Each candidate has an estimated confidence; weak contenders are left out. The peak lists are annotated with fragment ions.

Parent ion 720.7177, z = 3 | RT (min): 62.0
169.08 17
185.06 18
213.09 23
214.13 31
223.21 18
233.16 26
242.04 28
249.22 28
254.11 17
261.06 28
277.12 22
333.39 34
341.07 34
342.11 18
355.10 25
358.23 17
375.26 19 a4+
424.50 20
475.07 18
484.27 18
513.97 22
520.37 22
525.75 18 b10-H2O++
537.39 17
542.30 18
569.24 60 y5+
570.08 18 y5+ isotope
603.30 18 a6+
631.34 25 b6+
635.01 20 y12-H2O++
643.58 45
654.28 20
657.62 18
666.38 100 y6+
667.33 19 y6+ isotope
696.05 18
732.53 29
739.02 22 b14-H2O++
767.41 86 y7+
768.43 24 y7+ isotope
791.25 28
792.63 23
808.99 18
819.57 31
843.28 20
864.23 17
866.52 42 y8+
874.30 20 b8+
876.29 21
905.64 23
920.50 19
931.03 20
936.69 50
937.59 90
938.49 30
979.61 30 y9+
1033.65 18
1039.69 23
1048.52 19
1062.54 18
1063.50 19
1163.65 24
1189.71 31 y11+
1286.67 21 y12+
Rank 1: AAYPDLENPPLLVTPSQQAK(+8.01) (confidence 0.90)
PTMs: a heavy SILAC label on K20 | Protein match: Arginine--tRNA ligase, cytoplasmic (RARS1, P54136) | Organism: Homo sapiens | Precursor neutral mass: 2159.131 Da

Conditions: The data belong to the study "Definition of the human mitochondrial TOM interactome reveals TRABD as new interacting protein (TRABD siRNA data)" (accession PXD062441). Sample organism: Homo sapiens. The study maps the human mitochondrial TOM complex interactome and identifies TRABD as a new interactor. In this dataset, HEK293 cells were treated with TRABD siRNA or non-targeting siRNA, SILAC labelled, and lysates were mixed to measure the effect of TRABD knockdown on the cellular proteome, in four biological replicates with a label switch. The sample: strain: HEK293 Flp-In T-REx; material: whole cell lysate; medium: SILAC DMEM high glucose with 10% dialyzed FBS; time: 72 h after siRNA transfection; silac mix: TRABD siRNA versus non-targeting siRNA. Protein cleavage by trypsin. Fragment spectra were generated by HCD and measured on Orbitrap Ascend. MS2 resolution: low (0.5 m/z tolerance).